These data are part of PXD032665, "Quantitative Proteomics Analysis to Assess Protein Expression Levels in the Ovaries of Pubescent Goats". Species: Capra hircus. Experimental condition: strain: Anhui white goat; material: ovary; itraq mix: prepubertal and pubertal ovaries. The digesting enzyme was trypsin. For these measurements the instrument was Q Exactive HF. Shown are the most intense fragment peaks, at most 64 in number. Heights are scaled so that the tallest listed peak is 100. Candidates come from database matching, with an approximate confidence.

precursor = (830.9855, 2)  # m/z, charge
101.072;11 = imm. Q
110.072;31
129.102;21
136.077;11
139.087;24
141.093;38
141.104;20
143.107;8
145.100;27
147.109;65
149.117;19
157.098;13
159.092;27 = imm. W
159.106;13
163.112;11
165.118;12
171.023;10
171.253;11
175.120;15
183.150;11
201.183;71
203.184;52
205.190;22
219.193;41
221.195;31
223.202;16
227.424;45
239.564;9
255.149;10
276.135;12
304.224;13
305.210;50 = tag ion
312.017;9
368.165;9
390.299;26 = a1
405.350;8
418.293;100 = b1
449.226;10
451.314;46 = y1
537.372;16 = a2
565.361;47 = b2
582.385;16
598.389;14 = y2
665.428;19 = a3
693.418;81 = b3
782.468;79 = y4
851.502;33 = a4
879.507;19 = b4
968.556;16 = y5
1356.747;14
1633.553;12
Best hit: (+304.21)-IFQWPSFK(+304.21) [98%]
Theoretical neutral mass: 1659.9598 Da; Precursor mass error: -2.0 ppm; From protein: Uncharacterized protein (LOC102175560, A0A452ETX9); Residues: 171-178; Protein's organism: Capra hircus